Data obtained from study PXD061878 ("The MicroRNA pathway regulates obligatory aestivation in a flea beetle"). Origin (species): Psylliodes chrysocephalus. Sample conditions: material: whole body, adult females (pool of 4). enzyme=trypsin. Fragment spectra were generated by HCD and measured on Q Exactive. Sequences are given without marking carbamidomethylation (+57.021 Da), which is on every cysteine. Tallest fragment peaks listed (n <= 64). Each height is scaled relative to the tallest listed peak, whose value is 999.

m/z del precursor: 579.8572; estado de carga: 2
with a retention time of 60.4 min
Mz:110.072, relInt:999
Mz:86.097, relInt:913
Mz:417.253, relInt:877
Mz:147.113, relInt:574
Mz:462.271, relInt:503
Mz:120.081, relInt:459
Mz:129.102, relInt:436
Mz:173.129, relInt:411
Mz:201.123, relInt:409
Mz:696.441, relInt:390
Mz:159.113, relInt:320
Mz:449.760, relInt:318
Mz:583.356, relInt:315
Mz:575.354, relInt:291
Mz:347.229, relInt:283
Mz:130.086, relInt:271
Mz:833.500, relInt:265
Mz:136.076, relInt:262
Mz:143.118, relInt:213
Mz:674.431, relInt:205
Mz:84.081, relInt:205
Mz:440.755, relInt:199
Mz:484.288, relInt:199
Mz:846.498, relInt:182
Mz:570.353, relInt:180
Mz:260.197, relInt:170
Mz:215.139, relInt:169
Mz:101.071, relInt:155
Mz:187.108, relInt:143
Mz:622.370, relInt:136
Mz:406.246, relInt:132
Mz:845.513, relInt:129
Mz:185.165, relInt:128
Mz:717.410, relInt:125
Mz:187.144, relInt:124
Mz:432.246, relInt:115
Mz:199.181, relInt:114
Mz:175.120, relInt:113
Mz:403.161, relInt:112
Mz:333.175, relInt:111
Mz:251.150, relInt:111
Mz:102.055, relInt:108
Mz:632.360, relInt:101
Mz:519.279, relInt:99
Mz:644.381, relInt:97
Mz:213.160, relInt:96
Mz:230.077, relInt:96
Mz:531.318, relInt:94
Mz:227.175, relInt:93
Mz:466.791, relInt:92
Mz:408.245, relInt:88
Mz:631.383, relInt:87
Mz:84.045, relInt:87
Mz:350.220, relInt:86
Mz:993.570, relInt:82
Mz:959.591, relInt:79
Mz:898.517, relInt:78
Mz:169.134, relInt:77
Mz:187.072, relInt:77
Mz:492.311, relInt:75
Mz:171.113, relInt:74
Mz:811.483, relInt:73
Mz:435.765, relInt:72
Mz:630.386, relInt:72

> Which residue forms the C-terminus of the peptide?
It is lysine (K).

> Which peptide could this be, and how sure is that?
#1 SLITILNGSLK (firm)

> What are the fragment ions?
immonium K-17 84.081 | immonium L/I 86.097 | y(1)-18 129.102 | y(1)-17 130.086 | y(1) 147.113 | a(2) 173.129 | b(2) 201.123 | y(2) 260.197 | y(3) 347.229 | y(6) 631.383 | y(8) 845.513

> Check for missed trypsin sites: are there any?
Missed sites: 0.